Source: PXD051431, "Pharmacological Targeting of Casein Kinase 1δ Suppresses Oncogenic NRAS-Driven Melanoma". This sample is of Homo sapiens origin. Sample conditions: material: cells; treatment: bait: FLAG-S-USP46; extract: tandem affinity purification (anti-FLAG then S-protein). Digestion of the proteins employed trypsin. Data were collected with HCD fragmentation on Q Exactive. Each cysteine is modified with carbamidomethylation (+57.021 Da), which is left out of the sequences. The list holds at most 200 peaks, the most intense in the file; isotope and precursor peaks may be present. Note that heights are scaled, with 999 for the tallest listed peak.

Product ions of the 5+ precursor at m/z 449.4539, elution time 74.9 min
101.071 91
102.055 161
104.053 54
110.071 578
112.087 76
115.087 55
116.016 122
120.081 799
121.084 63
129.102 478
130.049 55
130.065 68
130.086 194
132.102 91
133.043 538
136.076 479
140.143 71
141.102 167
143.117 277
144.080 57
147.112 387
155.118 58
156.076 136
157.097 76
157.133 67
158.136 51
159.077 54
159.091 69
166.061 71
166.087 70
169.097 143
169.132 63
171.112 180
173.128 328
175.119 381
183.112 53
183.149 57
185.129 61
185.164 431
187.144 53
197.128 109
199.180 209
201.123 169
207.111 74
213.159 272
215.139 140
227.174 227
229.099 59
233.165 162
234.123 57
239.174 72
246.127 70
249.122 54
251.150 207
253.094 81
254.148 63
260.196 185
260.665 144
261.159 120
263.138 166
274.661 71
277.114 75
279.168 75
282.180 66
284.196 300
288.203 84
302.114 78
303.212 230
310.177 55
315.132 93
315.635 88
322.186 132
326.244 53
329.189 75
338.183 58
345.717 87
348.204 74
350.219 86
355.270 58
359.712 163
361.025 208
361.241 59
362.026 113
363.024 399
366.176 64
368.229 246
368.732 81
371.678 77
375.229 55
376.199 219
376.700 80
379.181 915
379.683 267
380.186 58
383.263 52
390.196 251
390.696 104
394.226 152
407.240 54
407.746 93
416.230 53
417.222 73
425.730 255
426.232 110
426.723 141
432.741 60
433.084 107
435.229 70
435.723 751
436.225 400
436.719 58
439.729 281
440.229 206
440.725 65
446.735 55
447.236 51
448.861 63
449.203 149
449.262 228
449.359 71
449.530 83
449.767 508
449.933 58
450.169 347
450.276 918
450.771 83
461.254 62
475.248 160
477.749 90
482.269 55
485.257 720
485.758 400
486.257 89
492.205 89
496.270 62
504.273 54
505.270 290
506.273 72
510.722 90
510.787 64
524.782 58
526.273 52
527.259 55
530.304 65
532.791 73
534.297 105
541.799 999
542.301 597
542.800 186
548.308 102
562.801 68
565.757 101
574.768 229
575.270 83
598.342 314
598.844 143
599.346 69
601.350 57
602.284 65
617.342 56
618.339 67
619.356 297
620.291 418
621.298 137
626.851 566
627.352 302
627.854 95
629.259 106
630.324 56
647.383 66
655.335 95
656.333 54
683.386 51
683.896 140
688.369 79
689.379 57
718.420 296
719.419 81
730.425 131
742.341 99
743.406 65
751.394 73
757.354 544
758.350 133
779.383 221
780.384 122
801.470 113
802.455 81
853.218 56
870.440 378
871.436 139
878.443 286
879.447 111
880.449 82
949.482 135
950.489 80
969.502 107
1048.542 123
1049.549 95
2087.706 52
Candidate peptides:
* VPLHSLACLGLLVLHDSDRK (prob. 99%)
Monoisotopic mass: 2242.2256 Da; Cleavages seen: 15 of 19; Protein match: Molybdate-anion transporter (MFSD5, Q6N075); Residues whose order the peaks leave open: V1-P2, L3-S5, S17-D18
Annotated peaks: 147.112 -> y1+, 303.212 -> y2+, 505.270 -> y4+, 169.097 -> y4+++, 620.291 -> y5+, 757.354 -> y6+, 379.181 -> y6++, 870.440 -> y7+, 435.723 -> y7++, 969.502 -> y8+, 485.257 -> y8++, 541.799 -> y9++, 598.342 -> y10++, 626.851 -> y11++, 683.386 -> y12++, 197.128 -> b2+, 534.297 -> b5+, 647.383 -> b6+, 718.420 -> b7+, 359.712 -> b7++, 878.443 -> b8+, 439.729 -> b8++, 496.270 -> b9++, 524.782 -> b10++, 129.102 -> y1-H2O+, 130.086 -> y1-NH3+, 602.284 -> y5-H2O+, 426.723 -> y7-H2O++, 532.791 -> y9-H2O++, 618.339 -> y11-NH3++, 169.132 -> a2+, 143.117 -> internal LG-CO, 157.133 -> internal LA-CO, 171.112 -> internal LG, 173.128 -> internal SL-CO, 183.112 -> internal SL-H2O, 185.129 -> internal LA, 185.164 -> internal LV-CO, 199.180 -> internal LL-CO, 201.123 -> internal SL, 213.159 -> internal LV, 227.174 -> internal LL, 251.150 -> internal LH, 253.094 -> internal HD, 284.196 -> internal LGL, 326.244 -> internal LLV, 338.183 -> internal LHS, 348.204 -> internal PLH, 350.219 -> internal VLH, 366.176 -> internal LHD, 383.263 -> internal GLLV, 619.356 -> internal PLHSLA, 110.071 -> imm H, 112.087 -> imm R-NH3, 133.043 -> imm C(cam), 379.683 -> y6++ isotope, 380.186 -> y6++ 2nd isotope, 436.225 -> y7++ isotope, 440.229 -> b8++ isotope, 485.758 -> y8++ isotope, 486.257 -> y8++ 2nd isotope, 506.273 -> y4+ isotope, 542.301 -> y9++ isotope, 542.800 -> y9++ 2nd isotope, 598.844 -> y10++ isotope, 599.346 -> y10++ 2nd isotope, 621.298 -> y5+ isotope, 627.352 -> y11++ isotope, 627.854 -> y11++ 2nd isotope, 719.419 -> b7+ isotope, 871.436 -> y7+ isotope, 879.447 -> b8+ isotope, 880.449 -> b8+ 2nd isotope